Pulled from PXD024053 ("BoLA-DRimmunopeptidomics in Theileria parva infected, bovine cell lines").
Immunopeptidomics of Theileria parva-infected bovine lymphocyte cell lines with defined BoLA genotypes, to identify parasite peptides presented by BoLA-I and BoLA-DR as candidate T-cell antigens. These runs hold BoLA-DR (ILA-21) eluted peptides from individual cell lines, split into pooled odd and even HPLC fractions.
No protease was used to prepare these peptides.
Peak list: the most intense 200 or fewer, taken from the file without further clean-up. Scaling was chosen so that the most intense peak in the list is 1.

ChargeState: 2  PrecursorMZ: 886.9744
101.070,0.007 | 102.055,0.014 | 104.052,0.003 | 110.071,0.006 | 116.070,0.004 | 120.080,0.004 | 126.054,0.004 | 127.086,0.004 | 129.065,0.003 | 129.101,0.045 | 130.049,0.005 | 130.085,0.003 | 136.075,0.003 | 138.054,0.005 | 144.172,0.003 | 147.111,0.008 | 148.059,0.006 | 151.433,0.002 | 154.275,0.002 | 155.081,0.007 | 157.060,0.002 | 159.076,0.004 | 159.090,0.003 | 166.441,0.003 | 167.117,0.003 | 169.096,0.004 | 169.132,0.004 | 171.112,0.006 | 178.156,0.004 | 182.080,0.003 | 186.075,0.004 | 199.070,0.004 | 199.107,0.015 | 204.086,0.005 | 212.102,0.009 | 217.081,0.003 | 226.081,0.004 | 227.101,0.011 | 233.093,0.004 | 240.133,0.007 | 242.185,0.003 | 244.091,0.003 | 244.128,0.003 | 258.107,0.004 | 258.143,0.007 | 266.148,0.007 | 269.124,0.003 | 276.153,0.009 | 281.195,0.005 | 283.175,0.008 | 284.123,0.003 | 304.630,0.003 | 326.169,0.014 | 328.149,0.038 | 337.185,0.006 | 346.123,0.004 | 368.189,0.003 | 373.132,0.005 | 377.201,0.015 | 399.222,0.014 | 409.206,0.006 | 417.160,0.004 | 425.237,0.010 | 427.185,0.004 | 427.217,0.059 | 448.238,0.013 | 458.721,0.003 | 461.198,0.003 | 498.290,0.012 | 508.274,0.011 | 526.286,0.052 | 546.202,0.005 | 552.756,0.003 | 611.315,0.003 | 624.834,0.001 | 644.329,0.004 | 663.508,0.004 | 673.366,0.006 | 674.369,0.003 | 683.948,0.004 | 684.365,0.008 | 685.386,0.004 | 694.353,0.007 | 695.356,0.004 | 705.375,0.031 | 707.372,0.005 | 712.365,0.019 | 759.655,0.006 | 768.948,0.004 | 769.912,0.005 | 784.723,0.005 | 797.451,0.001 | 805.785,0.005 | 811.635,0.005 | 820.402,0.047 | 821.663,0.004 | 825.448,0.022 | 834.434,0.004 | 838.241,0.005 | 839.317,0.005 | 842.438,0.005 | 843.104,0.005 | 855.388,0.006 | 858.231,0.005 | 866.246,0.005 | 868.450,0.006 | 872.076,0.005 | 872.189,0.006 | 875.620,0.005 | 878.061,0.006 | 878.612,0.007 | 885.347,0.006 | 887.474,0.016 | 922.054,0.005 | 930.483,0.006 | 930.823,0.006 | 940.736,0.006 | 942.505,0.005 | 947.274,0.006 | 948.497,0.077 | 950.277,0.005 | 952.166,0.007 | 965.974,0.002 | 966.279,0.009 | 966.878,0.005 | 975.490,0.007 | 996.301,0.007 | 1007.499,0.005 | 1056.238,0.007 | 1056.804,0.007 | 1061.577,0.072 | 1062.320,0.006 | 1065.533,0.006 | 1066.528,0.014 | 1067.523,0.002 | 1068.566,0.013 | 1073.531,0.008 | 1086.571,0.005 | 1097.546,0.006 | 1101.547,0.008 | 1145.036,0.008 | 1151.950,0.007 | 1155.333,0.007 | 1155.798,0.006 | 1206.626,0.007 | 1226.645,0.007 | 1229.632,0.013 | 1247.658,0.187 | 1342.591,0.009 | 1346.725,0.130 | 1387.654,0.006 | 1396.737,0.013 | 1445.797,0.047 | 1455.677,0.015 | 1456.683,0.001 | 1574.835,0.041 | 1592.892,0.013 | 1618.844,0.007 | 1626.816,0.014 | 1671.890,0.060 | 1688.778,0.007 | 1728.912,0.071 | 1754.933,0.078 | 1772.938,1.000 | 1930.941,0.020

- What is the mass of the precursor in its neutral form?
  1771.934 Da = 2 × (m/z − 1.00728).

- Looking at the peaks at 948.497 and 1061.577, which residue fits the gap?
  The spacing of 113.080 matches leucine or isoleucine (L/I), whose residue mass is 113.084.

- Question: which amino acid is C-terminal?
  Lysine [K].

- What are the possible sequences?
  TPEVVWLKDGSLATEK 99%

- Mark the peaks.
  102.055 imm E, 129.101 y1-H2O, 130.085 y1-NH3, 147.111 y1, 159.090 imm W, 171.112 a2, 199.107 b2, 227.101 PE internal, 242.185 LK internal, 244.128 KD internal, 258.143 y2-H2O, 276.153 y2, 326.169 PEV internal, 328.149 b3, 377.201 y3, 399.222 a4, 409.206 b4-H2O, 425.237 PEVV internal, 427.217 b4, 448.238 y4, 498.290 a5, 508.274 b5-H2O, 526.286 b5, 611.315 PEVVW internal, 684.365 a6, 694.353 b6-H2O, 695.356 b6-H2O isotope, 705.375 y7, 712.365 b6, 797.451 a7, 820.402 y8, 825.448 b7, 930.483 y9-H2O, 948.497 y9, 1061.577 y10, 1068.566 b9, 1247.658 y11, 1346.725 y12, 1396.737 b13, 1445.797 y13, 1574.835 y14, 1626.816 b15, 1671.890 y15, 1772.938 prec